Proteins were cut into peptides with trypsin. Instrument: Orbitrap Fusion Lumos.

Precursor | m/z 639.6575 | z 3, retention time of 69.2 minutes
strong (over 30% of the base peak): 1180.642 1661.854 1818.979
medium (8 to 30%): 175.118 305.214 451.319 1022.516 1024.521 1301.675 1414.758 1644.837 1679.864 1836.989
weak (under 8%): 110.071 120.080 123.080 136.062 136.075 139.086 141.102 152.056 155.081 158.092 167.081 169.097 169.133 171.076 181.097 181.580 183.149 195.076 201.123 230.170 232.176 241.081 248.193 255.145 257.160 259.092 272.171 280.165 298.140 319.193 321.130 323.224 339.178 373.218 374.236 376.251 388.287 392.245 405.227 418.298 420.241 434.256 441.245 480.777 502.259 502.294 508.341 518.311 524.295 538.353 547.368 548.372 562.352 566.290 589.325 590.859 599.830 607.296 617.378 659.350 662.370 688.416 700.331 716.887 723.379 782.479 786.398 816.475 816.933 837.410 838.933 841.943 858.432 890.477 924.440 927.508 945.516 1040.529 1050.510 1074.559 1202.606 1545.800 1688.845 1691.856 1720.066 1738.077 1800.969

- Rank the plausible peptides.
  [+304.2071]-S[+79.9663]QSREEQAVLMVR
Match confidence: strong
Other contenders: [+304.2071]-SQS[+79.9663]REEQAVLMVR (very weak)

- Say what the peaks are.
  158.092 -> y1-17, 175.118 -> y1, 257.160 -> y2-17, 305.214 -> cleaved tag, 373.218 -> b4-98^2, 405.227 -> y3, 502.259 -> b6-98^2, 502.294 -> b2-98, 518.311 -> y4, 566.290 -> b7-98^2, 589.325 -> b3-98, 617.378 -> y5, 659.350 -> y11^2, 688.416 -> y6, 700.331 -> b9^2, 723.379 -> y12^2, 816.475 -> y7, 927.508 -> y8-18, 945.516 -> y8, 1074.559 -> y9, 1202.606 -> b8-98, 1301.675 -> b9-98, 1414.758 -> b10-98, 1545.800 -> b11-98

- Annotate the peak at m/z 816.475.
  The peak at m/z 816.475 is y7: the last 7 residues (QAVLMVR), charge 1+.

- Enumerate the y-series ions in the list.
  y1, y3, y4, y5, y6, y7, y8, y9, y11 and y12.